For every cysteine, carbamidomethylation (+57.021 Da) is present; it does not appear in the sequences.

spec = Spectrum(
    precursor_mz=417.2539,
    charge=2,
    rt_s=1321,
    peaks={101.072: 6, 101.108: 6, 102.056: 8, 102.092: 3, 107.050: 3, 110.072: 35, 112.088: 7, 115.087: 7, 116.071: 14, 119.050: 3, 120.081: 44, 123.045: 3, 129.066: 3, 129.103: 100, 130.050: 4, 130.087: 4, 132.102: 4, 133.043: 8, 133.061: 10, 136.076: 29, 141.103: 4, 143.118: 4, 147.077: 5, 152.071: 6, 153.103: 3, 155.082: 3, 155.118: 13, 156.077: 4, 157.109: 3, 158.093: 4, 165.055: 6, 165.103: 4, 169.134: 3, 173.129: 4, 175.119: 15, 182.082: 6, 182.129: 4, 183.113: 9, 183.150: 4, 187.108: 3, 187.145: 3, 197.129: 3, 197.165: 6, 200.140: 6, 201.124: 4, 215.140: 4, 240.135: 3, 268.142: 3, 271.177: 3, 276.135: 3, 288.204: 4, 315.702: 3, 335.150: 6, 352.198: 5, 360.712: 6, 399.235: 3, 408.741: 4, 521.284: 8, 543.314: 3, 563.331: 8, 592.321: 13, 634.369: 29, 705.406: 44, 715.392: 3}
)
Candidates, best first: {"KAAFQRL": "almost certain, 99%"}
Formula: C38H64N12O9
Explained intensity: 31%
Measured neutral mass: 832.493 Da
Specificity: one end was not made by the enzyme
Stretches of unproven order: F4-Q5
Ion assignments: y6 at 705.41 | imm. F at 120.08 | y5 at 634.37 | b2-NH3 at 183.11 | y4 at 563.33 | imm. R-NH3 at 112.09 | a1 at 101.11 | imm. Q at 101.07 | b2 at 200.14 | y1 at 132.10 | b2-H2O at 182.13 | y2 at 288.20 | precursor-NH3^2 at 408.74 | y3-NH3 at 399.24 | b3 at 271.18

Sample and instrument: organism=Macrostomum lignano. Sample details: strain: DV1; material: tail tissue; extract: deglycosylated. The proteins underwent Lys-N digestion. Instrument: Q Exactive, HCD.